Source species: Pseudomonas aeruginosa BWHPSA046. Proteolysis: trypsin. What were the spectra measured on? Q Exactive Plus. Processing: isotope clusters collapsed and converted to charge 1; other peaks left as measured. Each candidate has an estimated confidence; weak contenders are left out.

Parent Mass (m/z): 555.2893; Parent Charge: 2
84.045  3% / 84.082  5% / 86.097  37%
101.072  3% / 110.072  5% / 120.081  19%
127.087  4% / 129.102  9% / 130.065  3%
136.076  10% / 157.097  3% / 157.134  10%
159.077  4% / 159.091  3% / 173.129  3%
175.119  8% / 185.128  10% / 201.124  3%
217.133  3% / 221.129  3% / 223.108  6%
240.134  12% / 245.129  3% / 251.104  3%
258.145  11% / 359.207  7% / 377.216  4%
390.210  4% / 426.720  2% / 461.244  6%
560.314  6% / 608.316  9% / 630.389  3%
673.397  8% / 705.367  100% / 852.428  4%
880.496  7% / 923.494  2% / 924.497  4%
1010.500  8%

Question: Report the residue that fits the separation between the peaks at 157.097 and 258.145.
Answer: The gap comes to 101.048. The residue that fits is threonine (T), residue mass 101.048.

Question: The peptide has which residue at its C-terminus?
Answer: The residue is arginine (R).

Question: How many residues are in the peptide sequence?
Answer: Peptide length = 11 residues.

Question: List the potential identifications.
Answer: VGTFPFAASGR
P(correct): 99%

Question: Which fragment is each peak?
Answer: [(175.12, "y1"), (390.21, "y4"), (461.24, "y5"), (608.32, "y6"), (705.37, "y7"), (852.43, "y8"), (426.72, "y8++"), (1010.50, "y10"), (157.10, "b2"), (258.15, "b3"), (240.13, "b3-H2O"), (129.10, "a2"), (159.08, "int(GT)"), (217.13, "int(FP-CO)"), (245.13, "int(FP)"), (120.08, "immonium F")]

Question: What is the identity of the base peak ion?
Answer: The peak at m/z 705.367 is the ion y7, which here means the last 7 residues (PFAASGR), charge 1+.

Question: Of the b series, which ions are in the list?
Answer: b2 and b3.